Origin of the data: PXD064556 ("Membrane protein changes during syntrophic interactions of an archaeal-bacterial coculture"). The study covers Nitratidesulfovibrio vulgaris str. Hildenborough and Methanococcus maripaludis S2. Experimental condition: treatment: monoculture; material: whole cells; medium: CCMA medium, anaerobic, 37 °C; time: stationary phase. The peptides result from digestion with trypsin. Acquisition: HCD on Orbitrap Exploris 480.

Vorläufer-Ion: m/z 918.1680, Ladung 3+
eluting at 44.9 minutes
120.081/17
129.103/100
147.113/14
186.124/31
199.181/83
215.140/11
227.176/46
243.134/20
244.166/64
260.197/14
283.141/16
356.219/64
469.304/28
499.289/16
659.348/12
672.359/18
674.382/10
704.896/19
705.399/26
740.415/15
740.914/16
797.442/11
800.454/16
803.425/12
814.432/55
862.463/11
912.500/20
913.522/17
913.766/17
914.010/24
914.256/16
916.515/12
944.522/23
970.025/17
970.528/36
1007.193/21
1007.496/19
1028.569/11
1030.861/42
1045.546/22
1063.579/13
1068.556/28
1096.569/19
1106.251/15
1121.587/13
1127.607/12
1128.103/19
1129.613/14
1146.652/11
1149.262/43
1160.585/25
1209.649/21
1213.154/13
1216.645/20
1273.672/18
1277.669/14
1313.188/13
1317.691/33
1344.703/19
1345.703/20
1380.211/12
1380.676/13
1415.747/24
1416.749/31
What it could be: {"KAEGIESVPANLKAALDELENNSVLK": "99%"}
Theoretical neutral mass: 2751.4654 Da | Mass error: +6.1 ppm | Explained intensity: 42% | Cleavages seen: 14 of 25 | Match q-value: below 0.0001 | Protein: Glutamine synthetase (glnA, O59648) | Protein positions: 384-409 | Residues whose order the peaks leave open: K1-I5, E6-V8, P9-N11, N21-V24
Interpreted peaks:
120.081/17 [?]
129.103/100 [y1-H2O]
147.113/14 [y1]
186.124/31 [?]
199.181/83 [?]
215.140/11 [y4-NH3++]
227.176/46 [?]
243.134/20 [?]
244.166/64 [?]
260.197/14 [y2]
283.141/16 [internal PAN]
356.219/64 [?]
469.304/28 [?]
499.289/16 [b5]
659.348/12 [?]
672.359/18 [?]
674.382/10 [y6]
704.896/19 [b14++]
705.399/26 [b14++ iso1]
740.415/15 [b15++]
740.914/16 [b15++ iso1]
797.442/11 [?]
800.454/16 [?]
803.425/12 [y7]
814.432/55 [b8]
862.463/11 [?]
912.500/20 [precursor-NH3+++]
913.522/17 [?]
913.766/17 [?]
914.010/24 [?]
914.256/16 [?]
916.515/12 [y8]
944.522/23 [?]
970.025/17 [y18++]
970.528/36 [y18++ iso1]
1007.193/21 [?]
1007.496/19 [?]
1028.569/11 [?]
1030.861/42 [?]
1045.546/22 [y9]
1063.579/13 [?]
1068.556/28 [?]
1096.569/19 [b11]
1106.251/15 [?]
1121.587/13 [?]
1127.607/12 [y21++]
1128.103/19 [y21++ iso1]
1129.613/14 [?]
1146.652/11 [?]
1149.262/43 [?]
1160.585/25 [y10]
1209.649/21 [b12]
1213.154/13 [?]
1216.645/20 [?]
1273.672/18 [y11]
1277.669/14 [?]
1313.188/13 [?]
1317.691/33 [?]
1344.703/19 [y12]
1345.703/20 [y12 iso1]
1380.211/12 [?]
1380.676/13 [?]
1415.747/24 [y13]
1416.749/31 [y13 iso1]